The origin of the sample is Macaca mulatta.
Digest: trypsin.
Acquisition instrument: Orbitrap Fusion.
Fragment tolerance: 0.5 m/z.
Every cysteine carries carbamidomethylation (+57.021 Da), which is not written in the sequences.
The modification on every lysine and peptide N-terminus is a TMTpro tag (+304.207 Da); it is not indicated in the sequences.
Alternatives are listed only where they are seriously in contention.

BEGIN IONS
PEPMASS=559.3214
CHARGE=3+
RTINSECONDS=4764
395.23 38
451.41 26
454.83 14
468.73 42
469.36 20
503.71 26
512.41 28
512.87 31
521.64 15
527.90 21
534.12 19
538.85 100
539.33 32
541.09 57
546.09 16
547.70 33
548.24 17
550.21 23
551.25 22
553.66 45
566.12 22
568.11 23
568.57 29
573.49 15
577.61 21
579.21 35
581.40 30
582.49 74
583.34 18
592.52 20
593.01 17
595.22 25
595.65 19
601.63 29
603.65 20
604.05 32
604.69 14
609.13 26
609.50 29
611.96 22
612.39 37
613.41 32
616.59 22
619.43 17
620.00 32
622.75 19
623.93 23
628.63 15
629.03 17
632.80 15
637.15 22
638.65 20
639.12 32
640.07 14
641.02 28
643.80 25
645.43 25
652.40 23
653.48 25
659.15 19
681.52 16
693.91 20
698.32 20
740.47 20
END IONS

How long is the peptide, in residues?
9 amino acid residues.

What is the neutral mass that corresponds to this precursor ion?
1674.942 Da = 3 × (m/z − 1.00728).

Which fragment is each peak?
ion	m/z
b4++	395.23
y1	451.41
b5++	468.73
b6++	512.41
precursor-H2O+++	553.66
b2	581.40
y2	582.49
y2 isotope	583.34
y3	653.48
y4	740.47

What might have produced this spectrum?
LYHAFSAMK
Chance of being right: 95%